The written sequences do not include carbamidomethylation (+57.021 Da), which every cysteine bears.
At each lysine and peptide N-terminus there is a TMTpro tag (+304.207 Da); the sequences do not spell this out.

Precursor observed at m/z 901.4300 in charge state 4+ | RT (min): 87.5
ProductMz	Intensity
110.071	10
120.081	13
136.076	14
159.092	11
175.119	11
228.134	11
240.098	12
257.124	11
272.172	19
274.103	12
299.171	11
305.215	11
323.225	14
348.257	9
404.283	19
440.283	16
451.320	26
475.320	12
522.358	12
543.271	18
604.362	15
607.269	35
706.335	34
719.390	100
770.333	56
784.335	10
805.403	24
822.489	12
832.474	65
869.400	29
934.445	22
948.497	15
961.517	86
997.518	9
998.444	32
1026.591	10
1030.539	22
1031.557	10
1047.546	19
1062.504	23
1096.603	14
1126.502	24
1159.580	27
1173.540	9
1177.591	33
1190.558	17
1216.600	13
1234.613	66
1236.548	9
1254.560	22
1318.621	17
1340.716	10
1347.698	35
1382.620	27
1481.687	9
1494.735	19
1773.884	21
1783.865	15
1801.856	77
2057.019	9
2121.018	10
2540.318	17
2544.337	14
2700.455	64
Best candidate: VAEDLESEGLM[+15.9949]AEEVQAVQQQEVYGMM[+15.9949]PR
Estimated confidence: 0.65
Not ruled out: VAEDLESEGLM[+15.9949]AEEVQAVQQQEVYGM[+15.9949]MPR (confidence 0.35)
Precursor neutral mass: 3601.691 Da
What each peak is for the leading candidate: 136.076 is immonium Y | 175.119 is y(1) | 228.134 is internal-VQ | 257.124 is internal-QQ | 272.172 is y(2) | 274.103 is internal-SEG | 299.171 is internal-VQA | 305.215 is tag ion | 404.283 is b(1) | 475.320 is b(2) | 543.271 is y(5)-CH4SO | 604.362 is b(3) | 607.269 is y(5) | 706.335 is y(6)-CH4SO | 719.390 is b(4) | 770.333 is y(6) | 805.403 is y(7)-CH4SO | 832.474 is b(5) | 869.400 is y(7) | 934.445 is y(8)-CH4SO | 961.517 is b(6) | 998.444 is y(8) | 1030.539 is b(7)-H2O | 1062.504 is y(9)-CH4SO | 1126.502 is y(9) | 1159.580 is b(8)-H2O | 1177.591 is b(8) | 1190.558 is y(10)-CH4SO | 1216.600 is b(9)-H2O | 1234.613 is b(9) | 1236.548 is y(10)-H2O | 1254.560 is y(10) | 1318.621 is y(11)-CH4SO | 1347.698 is b(10) | 1382.620 is y(11) | 1481.687 is y(12) | 1494.735 is b(11) | 1801.856 is parent++

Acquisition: The analysed material came from Rattus norvegicus. Sample conditions: material: hippocampus; time: aged (70 weeks old at start); tmt mix: ethanol gavage and water gavage rats; fraction: 8. Protein cleavage by trypsin. The mass spectrometer was Q Exactive HF.